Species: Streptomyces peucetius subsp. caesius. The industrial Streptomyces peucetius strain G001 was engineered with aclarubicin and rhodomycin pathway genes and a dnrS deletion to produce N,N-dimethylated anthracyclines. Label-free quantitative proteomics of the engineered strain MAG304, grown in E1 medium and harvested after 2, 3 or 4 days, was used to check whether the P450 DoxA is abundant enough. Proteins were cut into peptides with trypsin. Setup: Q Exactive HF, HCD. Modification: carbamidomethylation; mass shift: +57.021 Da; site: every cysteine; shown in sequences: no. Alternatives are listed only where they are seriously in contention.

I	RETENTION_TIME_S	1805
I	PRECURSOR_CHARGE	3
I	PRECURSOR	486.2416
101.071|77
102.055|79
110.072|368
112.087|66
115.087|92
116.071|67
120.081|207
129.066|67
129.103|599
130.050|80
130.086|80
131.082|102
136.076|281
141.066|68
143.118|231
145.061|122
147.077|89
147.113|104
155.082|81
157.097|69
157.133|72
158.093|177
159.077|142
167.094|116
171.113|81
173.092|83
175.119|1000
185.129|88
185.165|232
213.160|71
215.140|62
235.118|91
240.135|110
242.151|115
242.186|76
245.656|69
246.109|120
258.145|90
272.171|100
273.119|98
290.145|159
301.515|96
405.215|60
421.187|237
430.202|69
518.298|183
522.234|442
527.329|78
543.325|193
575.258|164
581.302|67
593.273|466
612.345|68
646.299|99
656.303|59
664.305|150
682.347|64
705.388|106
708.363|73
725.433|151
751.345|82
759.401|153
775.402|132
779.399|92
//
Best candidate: KEFITSSAATMDR, confident, 99%
Modified residues: none | Chemical formula: C61H101N17O22S | Calculated mass: 1455.7028 Da | Precursor error: +0.1 ppm | Explained intensity: 50% | Bond coverage: 10 of 12 | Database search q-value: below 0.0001 | Precursor neutral mass: 1455.703 Da
Peak identities:
- 102.06: immonium E
- 112.09: immonium R-NH3
- 120.08: immonium F
- 131.08: internal SA-CO
- 141.07: internal SA-H2O
- 155.08: internal AT-H2O
- 158.09: y1-NH3
- 159.08: internal SA
- 173.09: internal AT
- 175.12: y1
- 215.14: internal IT
- 240.14: b2-H2O
- 246.11: internal SSA
- 258.15: b2
- 273.12: y2-NH3
- 290.15: y2
- 405.22: b3
- 421.19: y3
- 518.30: b4
- 522.23: y4
- 575.26: y5-H2O
- 593.27: y5
- 646.30: y6-H2O
- 656.30: y12-NH3(2+)
- 664.31: y6
- 751.35: y7
- 775.40: b7-H2O